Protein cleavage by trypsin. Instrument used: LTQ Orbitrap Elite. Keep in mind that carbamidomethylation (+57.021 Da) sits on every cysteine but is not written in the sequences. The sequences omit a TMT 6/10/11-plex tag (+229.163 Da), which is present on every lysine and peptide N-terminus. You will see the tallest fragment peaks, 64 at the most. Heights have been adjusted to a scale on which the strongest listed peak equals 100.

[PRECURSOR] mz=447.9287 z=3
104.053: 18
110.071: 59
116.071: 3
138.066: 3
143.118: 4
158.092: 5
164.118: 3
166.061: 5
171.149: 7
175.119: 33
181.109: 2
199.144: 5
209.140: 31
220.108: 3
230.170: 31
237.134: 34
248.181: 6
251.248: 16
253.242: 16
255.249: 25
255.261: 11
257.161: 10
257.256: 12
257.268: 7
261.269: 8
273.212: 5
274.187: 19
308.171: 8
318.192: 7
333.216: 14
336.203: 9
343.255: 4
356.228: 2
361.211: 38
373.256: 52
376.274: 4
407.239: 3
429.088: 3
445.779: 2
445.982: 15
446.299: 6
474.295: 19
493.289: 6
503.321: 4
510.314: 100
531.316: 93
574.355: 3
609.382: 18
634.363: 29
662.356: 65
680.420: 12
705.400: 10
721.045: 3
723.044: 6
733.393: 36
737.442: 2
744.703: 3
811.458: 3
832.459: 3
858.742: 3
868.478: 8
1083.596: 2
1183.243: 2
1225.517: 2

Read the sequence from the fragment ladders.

Charge 3+ and m/z 447.9287 put the neutral mass of the precursor at 1340.764 Da.

The y ladder begins at 19.018 (water plus a proton) and is read from the C-terminus:
y1 175.119: +156.101 = R
y2 274.187: +99.068 = V
y3 373.256: +99.069 = V
y4 510.314: +137.058 = H
y5 609.382: +99.068 = V
y6 680.420: +71.038 = A
y7 811.458: +131.038 = M
y8 868.478: +57.020 = G
Subtracting the last y ion from MH+: 473.29 = possibly F + P, or L/I + M, after taking off the terminal +229.16 (order not shown)

b ions in order from the N-terminus, measured from a proton (1.007):
b1 361.211: +360.204 = M with the terminal +229.16
b2 474.295: +113.084 = L/I
b3 531.316: +57.021 = G
b4 662.356: +131.040 = M
b5 733.393: +71.037 = A
b6 832.459: +99.066 = V

The spectrum is assigned to MIGMAVHVVR, calculated mass 1340.762 Da. These steps cannot tell L from I.

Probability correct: 0.99
Explained peaks: imm. M (104.053), imm. H (110.071), y_1-NH3+ (158.092), int. VV-CO (171.149), y_1+ (175.119), int. VV (199.144), int. VH-CO (209.140), tag ion (230.170), int. VH (237.134), y_2-NH3+ (257.161), y_2+ (274.187), int. AVH (308.171), a_1+ (333.216), int. VHV (336.203), y_3-NH3+ (356.228), b_1+ (361.211), y_3+ (373.256), int. AVHV (407.239), a_2+ (446.299), b_2+ (474.295), y_4-NH3+ (493.289), a_3+ (503.321), y_4+ (510.314), b_3+ (531.316), y_5+ (609.382), a_4+ (634.363), b_4+ (662.356), y_6+ (680.420), a_5+ (705.400), b_5+ (733.393), y_7+ (811.458), b_6+ (832.459), y_8+ (868.478)